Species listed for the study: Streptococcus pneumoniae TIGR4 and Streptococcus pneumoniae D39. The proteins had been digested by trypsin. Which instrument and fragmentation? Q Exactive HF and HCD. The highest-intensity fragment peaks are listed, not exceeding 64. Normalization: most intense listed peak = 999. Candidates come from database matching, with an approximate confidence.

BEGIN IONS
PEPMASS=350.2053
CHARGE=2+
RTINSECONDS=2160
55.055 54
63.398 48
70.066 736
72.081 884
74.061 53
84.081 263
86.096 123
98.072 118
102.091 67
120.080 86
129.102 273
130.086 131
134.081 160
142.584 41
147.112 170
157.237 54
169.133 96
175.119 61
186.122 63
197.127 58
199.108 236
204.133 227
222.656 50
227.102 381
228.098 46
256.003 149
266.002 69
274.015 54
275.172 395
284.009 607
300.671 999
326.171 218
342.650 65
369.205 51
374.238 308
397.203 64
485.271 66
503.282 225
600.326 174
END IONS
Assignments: {"147.112": "y1 +K", "204.133": "y2 +G", "275.172": "y3 +A", "374.238": "y4 +V", "503.282": "y5 +E", "600.326": "y6 +P", "300.671": "y6++", "197.127": "b2 +VP", "326.171": "b3 +E", "129.102": "y1-H2O", "130.086": "y1-NH3", "186.122": "y2-H2O", "485.271": "y5-H2O", "169.133": "a2", "199.108": "int(PE-CO)", "227.102": "int(PE)", "70.066": "P immonium", "72.081": "V immonium", "84.081": "K-NH3 immonium"}
Putative IDs:
1. VPEVAGK (prob. 0.99)
Molecular formula: C31H54N8O10
Calculated mass: 698.3963 Da
Cleavages seen: 6 of 6
From protein: UDP-glucose 4-epimerase (cap4J, A0A0H2UNF8)
Protein positions: 55-61
Protein's organism: Streptococcus pneumoniae
Residues whose order the peaks leave open: none